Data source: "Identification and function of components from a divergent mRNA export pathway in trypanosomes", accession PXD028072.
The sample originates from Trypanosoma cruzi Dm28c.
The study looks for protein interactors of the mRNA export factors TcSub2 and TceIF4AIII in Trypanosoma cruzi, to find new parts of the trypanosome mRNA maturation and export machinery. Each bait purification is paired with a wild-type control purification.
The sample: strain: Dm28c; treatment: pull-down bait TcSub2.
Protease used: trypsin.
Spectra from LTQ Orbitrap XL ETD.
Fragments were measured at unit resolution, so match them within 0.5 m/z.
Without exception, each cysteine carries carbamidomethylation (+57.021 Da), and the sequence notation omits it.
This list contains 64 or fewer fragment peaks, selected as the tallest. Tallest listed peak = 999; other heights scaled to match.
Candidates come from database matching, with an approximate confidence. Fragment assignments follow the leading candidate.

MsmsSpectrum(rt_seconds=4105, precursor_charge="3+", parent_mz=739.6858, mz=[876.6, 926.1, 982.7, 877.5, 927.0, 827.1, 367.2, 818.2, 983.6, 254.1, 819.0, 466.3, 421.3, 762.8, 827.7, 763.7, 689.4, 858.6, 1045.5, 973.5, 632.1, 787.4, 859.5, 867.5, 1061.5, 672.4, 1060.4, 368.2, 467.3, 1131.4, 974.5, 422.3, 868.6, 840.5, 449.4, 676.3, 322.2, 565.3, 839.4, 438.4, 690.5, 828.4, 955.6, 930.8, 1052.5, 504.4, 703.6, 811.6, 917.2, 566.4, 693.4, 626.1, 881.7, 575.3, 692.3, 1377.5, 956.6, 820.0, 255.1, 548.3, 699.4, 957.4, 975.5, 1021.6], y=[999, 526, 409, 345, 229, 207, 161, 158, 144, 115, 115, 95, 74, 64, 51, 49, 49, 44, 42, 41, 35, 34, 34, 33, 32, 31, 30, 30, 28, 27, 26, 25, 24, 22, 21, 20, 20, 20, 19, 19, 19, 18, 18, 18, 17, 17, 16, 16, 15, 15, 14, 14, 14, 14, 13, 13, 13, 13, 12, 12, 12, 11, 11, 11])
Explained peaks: 672.4 is y5 | 787.4 is y6 +D | 1060.4 is y9 +SDA | 1131.4 is y10 +A | 1377.5 is y12 +DM | 689.4 is y12²⁺ | 762.8 is y13²⁺ +F | 827.1 is y14²⁺ +Q | 876.6 is y15²⁺ +V | 926.1 is y16²⁺ +V | 982.7 is y17²⁺ +L | 254.1 is b2 +[+26.0157]-IN | 367.2 is b3 +L | 466.3 is b4 +V | 840.5 is b7 +VQF | 867.5 is y15-H2O²⁺ | 676.3 is b6-NH3 | 818.2 is y14-H2O²⁺ or y14-NH3²⁺ | 368.2 is b3 iso1 | 467.3 is b4 iso1
Best match: [+26.0157]-INLVVQFDMASDADSCLHR
Match probability: 55%
Alternatives: something else 45%
Precursor neutral mass: 2216.036 Da